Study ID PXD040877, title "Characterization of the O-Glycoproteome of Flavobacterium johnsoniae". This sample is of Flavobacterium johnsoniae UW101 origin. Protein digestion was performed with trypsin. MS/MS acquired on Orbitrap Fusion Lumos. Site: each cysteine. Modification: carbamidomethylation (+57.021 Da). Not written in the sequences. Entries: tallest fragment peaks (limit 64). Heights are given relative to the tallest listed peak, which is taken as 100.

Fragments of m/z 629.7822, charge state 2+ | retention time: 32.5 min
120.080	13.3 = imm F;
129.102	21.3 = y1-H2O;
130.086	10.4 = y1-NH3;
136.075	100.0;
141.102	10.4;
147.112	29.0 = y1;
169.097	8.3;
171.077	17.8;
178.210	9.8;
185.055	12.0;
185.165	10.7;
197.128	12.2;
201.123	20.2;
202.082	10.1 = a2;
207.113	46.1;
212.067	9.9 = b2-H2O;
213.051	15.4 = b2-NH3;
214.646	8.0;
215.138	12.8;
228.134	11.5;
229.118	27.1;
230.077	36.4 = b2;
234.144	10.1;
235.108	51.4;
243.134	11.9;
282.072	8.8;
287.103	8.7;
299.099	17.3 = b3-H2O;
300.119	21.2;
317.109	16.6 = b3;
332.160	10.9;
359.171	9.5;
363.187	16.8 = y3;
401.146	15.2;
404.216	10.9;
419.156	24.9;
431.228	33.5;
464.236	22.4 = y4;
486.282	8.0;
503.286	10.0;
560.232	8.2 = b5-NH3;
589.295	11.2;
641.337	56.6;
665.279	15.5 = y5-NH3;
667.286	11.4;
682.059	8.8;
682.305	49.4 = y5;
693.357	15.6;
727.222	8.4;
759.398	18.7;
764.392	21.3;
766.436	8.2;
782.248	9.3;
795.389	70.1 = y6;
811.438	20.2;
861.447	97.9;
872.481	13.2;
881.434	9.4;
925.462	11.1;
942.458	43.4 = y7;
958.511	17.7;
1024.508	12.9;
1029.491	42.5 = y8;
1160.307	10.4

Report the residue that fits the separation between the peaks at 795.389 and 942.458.
Peak-to-peak difference 147.069; matches phenylalanine (F), residue mass 147.068.

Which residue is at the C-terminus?
Lysine, i.e. K.

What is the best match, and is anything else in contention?
1. DNSFIW[+31.9898]TSEK, 90%

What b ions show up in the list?
b2 and b3.

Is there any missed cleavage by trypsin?
No, none.

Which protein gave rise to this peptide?
Peptidase family S9B, dipeptidylpeptidase IV domain protein (Fjoh_1419, A5FK22), residues 334 to 343.

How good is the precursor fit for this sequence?
Error in ppm: -1.2 (calculated m/z 629.7829).